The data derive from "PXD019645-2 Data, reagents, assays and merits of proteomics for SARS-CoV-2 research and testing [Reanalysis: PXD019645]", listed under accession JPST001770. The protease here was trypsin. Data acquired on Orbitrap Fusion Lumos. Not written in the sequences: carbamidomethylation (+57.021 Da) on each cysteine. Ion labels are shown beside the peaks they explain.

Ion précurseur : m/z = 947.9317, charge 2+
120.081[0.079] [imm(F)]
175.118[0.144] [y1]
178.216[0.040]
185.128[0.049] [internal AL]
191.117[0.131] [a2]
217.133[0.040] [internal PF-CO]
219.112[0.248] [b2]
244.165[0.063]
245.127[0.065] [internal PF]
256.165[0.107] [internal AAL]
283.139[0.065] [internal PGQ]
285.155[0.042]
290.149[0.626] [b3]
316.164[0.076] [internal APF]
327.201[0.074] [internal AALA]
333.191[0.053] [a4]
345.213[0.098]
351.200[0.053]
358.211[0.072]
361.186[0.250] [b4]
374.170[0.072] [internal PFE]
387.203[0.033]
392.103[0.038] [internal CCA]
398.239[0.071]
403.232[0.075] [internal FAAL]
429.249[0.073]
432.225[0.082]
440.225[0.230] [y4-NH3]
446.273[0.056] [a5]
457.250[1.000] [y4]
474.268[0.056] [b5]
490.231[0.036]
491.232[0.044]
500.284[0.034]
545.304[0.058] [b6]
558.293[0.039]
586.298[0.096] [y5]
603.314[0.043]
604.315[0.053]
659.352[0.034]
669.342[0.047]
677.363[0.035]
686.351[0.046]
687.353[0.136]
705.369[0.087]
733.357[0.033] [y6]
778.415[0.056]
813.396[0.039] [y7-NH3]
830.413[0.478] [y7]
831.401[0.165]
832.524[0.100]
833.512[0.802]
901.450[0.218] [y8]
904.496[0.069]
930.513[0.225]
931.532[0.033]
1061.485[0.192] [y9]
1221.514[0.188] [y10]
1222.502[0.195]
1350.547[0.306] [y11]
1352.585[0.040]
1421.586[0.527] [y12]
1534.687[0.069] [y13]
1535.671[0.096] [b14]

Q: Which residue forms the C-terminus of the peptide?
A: Arginine, i.e. R.

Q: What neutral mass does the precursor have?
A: 1893.849 Da, from (m/z − 1.00728) × 2.

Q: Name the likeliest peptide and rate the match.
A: AFAALAECCAPFEPGQR
Confidence: very high, 99%

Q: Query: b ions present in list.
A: b2, b3, b4, b5, b6 and b14.

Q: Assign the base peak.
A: The ion y4 accounts for m/z 457.250: the last 4 residues (PGQR), charge 1+.